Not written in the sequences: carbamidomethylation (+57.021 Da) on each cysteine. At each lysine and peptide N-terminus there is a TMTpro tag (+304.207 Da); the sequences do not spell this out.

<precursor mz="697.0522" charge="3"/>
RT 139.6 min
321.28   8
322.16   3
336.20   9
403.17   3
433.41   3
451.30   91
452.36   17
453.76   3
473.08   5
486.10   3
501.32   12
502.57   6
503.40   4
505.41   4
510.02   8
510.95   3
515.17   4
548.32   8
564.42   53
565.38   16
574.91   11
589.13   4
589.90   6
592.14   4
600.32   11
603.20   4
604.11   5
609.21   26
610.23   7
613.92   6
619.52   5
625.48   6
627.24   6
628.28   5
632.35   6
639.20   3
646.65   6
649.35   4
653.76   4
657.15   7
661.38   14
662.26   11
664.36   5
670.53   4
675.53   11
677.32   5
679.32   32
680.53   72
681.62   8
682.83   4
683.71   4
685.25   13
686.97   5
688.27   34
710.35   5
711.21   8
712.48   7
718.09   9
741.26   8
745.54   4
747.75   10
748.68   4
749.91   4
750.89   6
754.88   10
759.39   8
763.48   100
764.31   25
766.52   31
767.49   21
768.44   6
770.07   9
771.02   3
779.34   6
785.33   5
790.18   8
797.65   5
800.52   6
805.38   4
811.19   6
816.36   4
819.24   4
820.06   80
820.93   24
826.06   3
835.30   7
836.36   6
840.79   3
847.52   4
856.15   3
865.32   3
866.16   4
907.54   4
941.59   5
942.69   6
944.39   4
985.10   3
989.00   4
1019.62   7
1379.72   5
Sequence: NEISGTLEDDFLK
ID confidence: probable, 90%
Molecular formula: C80[13C]14H151N17[15N]4O31 | Precursor error: +5.3 ppm | Share of listed intensity explained: 37% | Protein match: Uncharacterized protein NKAPD1 (NKAPD1, Q6ZUT1) | Location: 77-89 | Organism: Homo sapiens | Precursor neutral mass: 2088.135 Da
Matched peaks:
* 451.30 = y1
* 452.36 = y1 13C
* 501.32 = b7-18^2+
* 548.32 = b2
* 564.42 = y2
* 565.38 = y2 13C
* 574.91 = b8^2+
* 661.38 = b3
* 763.48 = b11^2+
* 805.38 = b5
* 820.06 = b12^2+
* 941.59 = y5
* 1019.62 = b7

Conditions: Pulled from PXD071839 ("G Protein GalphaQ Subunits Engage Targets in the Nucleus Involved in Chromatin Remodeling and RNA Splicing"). The biological material was derived from Homo sapiens. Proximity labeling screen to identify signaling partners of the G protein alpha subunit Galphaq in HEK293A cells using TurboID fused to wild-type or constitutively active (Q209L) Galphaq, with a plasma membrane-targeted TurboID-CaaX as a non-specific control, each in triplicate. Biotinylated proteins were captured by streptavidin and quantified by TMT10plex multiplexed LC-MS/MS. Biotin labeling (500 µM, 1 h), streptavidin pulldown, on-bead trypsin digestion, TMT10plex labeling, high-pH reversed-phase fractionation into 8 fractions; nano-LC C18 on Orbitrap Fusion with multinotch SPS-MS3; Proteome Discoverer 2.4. The sample: strain: HEK293A; material: cells; extract: streptavidin pulldown of biotinylated proteins; multiplexed conditions: Galphaq(Q209L)-TurboID, Galphaq(wild type)-TurboID, TurboID-CaaX control. enzyme=trypsin. Instrument: Orbitrap Fusion (fragmentation by CID). MS2 resolution: low (0.5 m/z tolerance).